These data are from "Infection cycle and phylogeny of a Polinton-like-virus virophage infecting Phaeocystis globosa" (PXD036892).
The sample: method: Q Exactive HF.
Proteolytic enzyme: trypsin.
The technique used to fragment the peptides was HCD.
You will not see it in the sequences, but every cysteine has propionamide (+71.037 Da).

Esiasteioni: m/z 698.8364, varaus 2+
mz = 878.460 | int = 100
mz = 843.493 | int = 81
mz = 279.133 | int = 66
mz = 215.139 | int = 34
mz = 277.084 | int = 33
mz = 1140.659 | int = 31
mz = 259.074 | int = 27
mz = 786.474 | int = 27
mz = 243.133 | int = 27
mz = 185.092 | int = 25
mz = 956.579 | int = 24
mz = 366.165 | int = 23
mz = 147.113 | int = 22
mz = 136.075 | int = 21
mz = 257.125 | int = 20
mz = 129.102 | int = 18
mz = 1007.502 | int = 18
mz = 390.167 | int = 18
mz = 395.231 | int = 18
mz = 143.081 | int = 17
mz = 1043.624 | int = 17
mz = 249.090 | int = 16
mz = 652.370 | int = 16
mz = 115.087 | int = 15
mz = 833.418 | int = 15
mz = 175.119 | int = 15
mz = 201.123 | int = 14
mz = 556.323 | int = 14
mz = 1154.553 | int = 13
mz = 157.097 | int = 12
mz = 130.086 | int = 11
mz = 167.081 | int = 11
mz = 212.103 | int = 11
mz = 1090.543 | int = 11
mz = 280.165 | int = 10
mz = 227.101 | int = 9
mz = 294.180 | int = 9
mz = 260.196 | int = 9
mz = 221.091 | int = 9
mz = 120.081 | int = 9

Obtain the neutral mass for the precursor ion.
Computed: 1395.658 Da. Method: (m/z − 1.00728) × 2.

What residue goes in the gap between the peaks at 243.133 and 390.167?
Observed difference: 147.034. Matching residue: methionine (M) with oxidation. Residue mass: 147.035.

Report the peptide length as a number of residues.
Residues: 12.

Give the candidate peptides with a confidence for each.
1. IEM(+15.99)EPETGVTFK | confident, 99%

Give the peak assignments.
immonium F = 120.081 | y1-H2O = 129.102 | y1-NH3 = 130.086 | y1 = 147.113 | a2 = 215.139 | b2 = 243.133 | y2 = 294.180 | b3 = 390.167 | y3 = 395.231 | y6 = 652.370 | y8 = 878.460 | y9 = 1007.502 | y10-CH4SO = 1090.543

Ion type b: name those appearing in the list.
b2 and b3.

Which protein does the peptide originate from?
ATPase AAA-type core domain-containing protein (PANT1444_LOCUS8047, A0A7S0EGD0, Phaeocystis antarctica), residues 212 to 223.

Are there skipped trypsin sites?
None present.

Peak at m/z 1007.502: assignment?
m/z 1007.502 is assigned as y9, that is, the last 9 residues (EPETGVTFK), charge 1+.